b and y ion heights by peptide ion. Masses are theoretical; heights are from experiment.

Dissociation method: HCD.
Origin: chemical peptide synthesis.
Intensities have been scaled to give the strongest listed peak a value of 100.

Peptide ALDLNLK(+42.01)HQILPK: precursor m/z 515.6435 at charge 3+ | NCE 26
[147.113 1] y1
[185.128 11] b2
[244.166 15] y2
[300.155 4] b3
[357.250 3] y3
[453.282 2] y7²⁺
[509.824 3] y8²⁺
[566.846 10] y9²⁺
[598.392 1] y5
[623.388 15] y10²⁺
[680.901 100] y11²⁺
[735.451 4] y6
[737.443 10] y12²⁺
[905.557 3] y7
[1018.641 1] y8

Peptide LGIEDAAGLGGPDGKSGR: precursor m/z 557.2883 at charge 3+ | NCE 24
[171.113 9] b2
[252.648 6] y5²⁺
[284.197 11] b3
[319.172 1] y3
[358.688 4] y7²⁺
[387.199 5] y8²⁺
[413.239 8] b4
[415.709 13] y9²⁺
[472.251 5] y10²⁺
[500.762 28] y11²⁺
[504.289 5] y5
[528.266 5] b5
[536.281 34] y12²⁺
[571.799 26] y13²⁺
[599.304 2] b6
[619.316 2] y6
[629.313 66] y14²⁺
[670.341 3] b7
[693.834 100] y15²⁺
[716.369 3] y7
[727.362 2] b8
[750.376 21] y16²⁺
[773.390 2] y8
[778.887 56] y17²⁺
[830.411 6] y9
[840.446 1] b9
[1000.517 1] y11

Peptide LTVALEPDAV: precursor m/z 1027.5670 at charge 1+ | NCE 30
[215.139 18] b2
[314.207 10] b3
[385.245 62] b4
[401.203 100] y4
[498.329 13] b5
[627.371 12] b6

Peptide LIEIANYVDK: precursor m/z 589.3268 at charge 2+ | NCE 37
[147.113 38] y1
[227.175 100] b2
[262.140 28] y2
[356.218 16] b3
[361.208 23] y3
[524.271 26] y4
[638.314 19] y5
[709.352 40] y6
[822.436 23] y7
[951.478 45] y8
[1064.562 5] y9